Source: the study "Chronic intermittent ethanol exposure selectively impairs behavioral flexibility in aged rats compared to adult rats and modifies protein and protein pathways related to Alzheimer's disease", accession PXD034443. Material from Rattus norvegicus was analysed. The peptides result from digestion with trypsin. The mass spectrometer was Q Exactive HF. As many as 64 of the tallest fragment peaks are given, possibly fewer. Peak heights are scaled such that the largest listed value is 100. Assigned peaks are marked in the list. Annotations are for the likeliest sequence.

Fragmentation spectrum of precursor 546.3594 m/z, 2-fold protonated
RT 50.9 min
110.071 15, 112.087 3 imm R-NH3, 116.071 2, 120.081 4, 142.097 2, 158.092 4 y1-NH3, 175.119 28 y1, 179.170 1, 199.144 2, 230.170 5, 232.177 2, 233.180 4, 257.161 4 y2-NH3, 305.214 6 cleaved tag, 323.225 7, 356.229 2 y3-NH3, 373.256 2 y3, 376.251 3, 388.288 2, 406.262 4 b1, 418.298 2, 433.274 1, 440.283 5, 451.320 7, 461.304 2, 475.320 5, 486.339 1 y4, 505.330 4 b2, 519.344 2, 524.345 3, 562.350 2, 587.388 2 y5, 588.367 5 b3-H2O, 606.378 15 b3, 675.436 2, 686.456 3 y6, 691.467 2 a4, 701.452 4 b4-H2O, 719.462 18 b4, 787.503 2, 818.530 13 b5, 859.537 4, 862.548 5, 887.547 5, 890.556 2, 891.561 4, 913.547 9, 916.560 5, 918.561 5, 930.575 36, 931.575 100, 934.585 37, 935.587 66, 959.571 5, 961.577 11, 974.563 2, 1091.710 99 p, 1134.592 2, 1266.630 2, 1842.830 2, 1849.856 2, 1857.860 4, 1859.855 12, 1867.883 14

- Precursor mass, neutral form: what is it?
  1090.704 Da, calculated as (m/z − 1.00728) × 2.

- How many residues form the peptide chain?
  Residues: 7.

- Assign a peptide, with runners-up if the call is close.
  1) (tmtpro)-TVTIVVR (confident, 99%)

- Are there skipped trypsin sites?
  There are none.